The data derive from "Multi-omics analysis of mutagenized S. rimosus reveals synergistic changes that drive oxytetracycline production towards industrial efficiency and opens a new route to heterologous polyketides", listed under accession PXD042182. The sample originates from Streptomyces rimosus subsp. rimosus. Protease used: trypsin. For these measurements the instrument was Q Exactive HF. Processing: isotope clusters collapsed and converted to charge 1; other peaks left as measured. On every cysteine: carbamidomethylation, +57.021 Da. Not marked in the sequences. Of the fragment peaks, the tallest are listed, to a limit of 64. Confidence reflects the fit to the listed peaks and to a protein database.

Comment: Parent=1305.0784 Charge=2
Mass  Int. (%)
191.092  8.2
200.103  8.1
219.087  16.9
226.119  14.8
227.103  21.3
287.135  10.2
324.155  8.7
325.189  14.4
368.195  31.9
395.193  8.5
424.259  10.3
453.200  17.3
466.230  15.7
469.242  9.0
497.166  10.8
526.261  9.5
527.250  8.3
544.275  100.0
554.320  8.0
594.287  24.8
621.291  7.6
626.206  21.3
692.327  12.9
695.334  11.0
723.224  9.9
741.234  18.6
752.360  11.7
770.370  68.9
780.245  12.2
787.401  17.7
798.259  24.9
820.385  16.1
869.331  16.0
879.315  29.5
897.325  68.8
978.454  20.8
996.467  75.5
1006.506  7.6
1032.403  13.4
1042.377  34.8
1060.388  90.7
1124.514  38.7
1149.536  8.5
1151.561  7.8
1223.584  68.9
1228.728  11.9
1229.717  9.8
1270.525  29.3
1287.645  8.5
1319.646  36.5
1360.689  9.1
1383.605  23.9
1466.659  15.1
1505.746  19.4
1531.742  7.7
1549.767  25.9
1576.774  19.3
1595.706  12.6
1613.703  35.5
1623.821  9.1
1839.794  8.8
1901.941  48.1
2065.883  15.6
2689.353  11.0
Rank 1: EDHDEN[Deamidated]GVYPLLTEPEPEPAAQTG
Match confidence: good, 90%
Runners-up: none in contention
Mods: deamidation on N6
From protein: L-ectoine synthase (ectC, A0ABY3ZAE7)
Organism: Streptomyces rimosus
Measured neutral mass: 2608.142 Da
Order not fixed by the main ion series: E1-D4, P10-L11, T13-E14, P15-E16, P17-E18, P19-G24
Fragment matches: 200.103: internal AQ, 227.103: internal EP, 287.135: y3-H2O, 324.155: internal PEP, 368.195: internal PAAQ, 395.193: internal PEPA, 453.200: internal EPEP, 466.230: internal PEPAA, 469.242: internal PAAQT, 497.166: b4, 526.261: y6-H2O, 527.250: y6-NH3, 544.275: y6, 554.320: internal PLLTE, 594.287: internal PEPAAQ, 621.291: internal PEPEPA, 626.206: b5, 723.224: b6-H2O, 741.234: b6, 752.360: y8-H2O, 770.370: y8, 780.245: b7-H2O, 798.259: b7, 869.331: a8, 879.315: b8-H2O, 897.325: b8, 978.454: y10-H2O, 996.467: y10, 1042.377: b9-H2O, 1060.388: b9, 1270.525: b11, 1383.605: b12, 1466.659: b13-H2O, 1549.767: y15, 1595.706: b14-H2O, 1613.703: b14, 1839.794: b16, 2065.883: b18